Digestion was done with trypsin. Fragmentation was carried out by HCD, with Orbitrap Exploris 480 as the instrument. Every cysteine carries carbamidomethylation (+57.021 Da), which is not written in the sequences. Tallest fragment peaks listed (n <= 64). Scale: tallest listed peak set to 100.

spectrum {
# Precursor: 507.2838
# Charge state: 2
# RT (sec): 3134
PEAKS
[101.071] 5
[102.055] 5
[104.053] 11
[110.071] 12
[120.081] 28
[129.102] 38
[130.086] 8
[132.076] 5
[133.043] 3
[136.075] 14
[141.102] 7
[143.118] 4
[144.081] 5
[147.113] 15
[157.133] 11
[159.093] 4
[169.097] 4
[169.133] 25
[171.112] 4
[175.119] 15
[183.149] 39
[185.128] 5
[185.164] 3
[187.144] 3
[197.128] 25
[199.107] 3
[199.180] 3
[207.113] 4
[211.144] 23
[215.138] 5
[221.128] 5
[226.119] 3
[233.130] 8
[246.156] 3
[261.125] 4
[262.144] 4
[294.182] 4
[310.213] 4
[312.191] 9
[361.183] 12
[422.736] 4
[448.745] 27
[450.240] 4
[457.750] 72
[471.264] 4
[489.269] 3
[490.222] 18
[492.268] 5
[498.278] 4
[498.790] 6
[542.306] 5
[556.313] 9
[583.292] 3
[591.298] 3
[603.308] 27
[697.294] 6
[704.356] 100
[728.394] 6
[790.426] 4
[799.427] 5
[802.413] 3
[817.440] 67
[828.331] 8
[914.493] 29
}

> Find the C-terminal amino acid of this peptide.
The residue is arginine (R).

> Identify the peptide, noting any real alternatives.
VPLTIEGER (near certain, 99%)

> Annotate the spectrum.
imm. E = 102.055, a(2) = 169.133, y(1) = 175.119, int PL-28 = 183.149, int LT-28 = 187.144, b(2) = 197.128, int PL = 211.144, int LT = 215.138, int PLT-18 = 294.182, b(3) = 310.213, int PLT = 312.191, y(3) = 361.183, y(8)-18^2 = 448.745, y(8)^2 = 457.750, y(4) = 490.222, prec-18^2 = 498.278, y(5) = 603.308, y(6) = 704.356, y(7)-18 = 799.427, y(7) = 817.440, y(8) = 914.493

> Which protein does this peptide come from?
Calx-beta domain-containing protein (DWZ95_06085, A0A415NCM9, Bacteroides intestinalis), residues 51 to 59; it is shared, with other genes numbering 2.